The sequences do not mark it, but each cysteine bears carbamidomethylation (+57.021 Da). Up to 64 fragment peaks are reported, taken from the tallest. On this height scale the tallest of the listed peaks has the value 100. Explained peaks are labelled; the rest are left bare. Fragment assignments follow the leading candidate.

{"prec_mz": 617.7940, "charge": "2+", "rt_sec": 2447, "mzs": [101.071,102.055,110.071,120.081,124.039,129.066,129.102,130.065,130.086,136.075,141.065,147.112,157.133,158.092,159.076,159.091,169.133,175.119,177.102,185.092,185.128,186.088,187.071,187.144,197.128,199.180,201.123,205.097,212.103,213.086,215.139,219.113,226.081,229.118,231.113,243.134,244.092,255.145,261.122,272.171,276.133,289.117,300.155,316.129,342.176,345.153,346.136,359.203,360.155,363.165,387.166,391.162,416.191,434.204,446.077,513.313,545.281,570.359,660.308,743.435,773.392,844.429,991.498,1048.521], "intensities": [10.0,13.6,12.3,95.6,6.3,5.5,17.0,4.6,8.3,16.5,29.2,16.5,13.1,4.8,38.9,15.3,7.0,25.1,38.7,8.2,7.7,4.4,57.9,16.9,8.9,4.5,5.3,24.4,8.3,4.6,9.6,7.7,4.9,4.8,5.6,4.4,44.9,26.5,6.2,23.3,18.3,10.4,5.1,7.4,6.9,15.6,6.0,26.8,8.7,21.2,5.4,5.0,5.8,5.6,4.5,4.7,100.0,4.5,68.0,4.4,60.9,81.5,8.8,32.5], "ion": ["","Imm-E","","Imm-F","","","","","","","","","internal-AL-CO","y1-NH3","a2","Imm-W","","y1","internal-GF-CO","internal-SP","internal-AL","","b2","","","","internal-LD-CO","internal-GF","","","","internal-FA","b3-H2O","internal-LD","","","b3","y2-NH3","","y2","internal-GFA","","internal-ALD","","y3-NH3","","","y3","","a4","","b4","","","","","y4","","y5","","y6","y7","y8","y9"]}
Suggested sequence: GEGFALDWSPR, probability 0.99
Elemental formula: C56H79N15O17
Precursor mass error: -3.6 ppm
Intensity explained: 76%
Organism: Homo sapiens
Precursor neutral mass: 1233.573 Da

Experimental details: The specimen is from Homo sapiens. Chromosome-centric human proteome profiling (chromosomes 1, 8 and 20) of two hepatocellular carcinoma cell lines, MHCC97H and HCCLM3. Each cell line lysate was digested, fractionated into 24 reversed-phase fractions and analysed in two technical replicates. Experimental condition: run type: fraction series; strain: MHCC97H; material: cells; health: hepatocellular carcinoma; method: Q Exactive, data-dependent LC-MS/MS. MS2 fragmentation method: HCD.